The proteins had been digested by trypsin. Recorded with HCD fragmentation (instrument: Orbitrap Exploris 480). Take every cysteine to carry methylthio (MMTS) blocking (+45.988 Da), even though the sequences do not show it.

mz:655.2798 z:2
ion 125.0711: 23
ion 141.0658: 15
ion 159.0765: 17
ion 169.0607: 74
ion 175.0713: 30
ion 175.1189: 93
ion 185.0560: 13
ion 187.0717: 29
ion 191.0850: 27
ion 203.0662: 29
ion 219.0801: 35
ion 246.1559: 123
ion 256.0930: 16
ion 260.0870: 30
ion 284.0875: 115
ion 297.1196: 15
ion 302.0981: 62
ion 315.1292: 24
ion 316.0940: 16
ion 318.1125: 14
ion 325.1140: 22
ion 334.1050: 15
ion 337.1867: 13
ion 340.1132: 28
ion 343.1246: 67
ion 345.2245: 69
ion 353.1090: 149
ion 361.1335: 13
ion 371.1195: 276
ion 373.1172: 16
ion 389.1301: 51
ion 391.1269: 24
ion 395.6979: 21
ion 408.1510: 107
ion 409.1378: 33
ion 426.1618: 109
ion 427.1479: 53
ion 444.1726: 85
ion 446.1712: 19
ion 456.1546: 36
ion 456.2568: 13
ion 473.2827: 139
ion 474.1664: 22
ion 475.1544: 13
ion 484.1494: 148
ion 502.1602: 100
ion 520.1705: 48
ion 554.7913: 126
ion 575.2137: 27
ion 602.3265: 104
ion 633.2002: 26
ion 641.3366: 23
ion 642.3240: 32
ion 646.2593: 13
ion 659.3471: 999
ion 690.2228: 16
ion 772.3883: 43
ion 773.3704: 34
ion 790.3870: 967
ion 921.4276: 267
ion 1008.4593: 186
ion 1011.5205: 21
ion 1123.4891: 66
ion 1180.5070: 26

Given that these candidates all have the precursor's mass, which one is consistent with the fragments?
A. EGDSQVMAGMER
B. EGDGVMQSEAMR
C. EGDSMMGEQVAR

It's C: EGDSMMGEQVAR.

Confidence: firm, 99%
Explained peaks: 159.0765 a2 | 169.0607 b2-H2O | 175.0713 DS-CO internal | 175.1189 y1 | 185.0560 DS-H2O internal | 187.0717 b2 | 191.0850 SM-CO internal | 203.0662 DS internal | 219.0801 SM internal | 246.1559 y2 | 260.0870 GDS internal | 284.0875 b3-H2O | 297.1196 GEQ-H2O internal | 302.0981 b3 | 315.1292 GEQ internal | 316.0940 DSM-H2O internal | 318.1125 MGE internal | 334.1050 DSM internal | 345.2245 y3 | 361.1335 a4 | 371.1195 b4-H2O | 389.1301 b4 | 391.1269 GDSM internal | 395.6979 y7^2 | 446.1712 MGEQ internal | 456.2568 y4-NH3 | 473.2827 y4 | 502.1602 b5-H2O | 520.1705 b5 | 602.3265 y5 | 633.2002 b6-H2O | 641.3366 y6-H2O | 642.3240 y6-NH3 | 659.3471 y6 | 690.2228 b7-H2O | 790.3870 y7 | 921.4276 y8 | 1008.4593 y9 | 1123.4891 y10 | 1180.5070 y11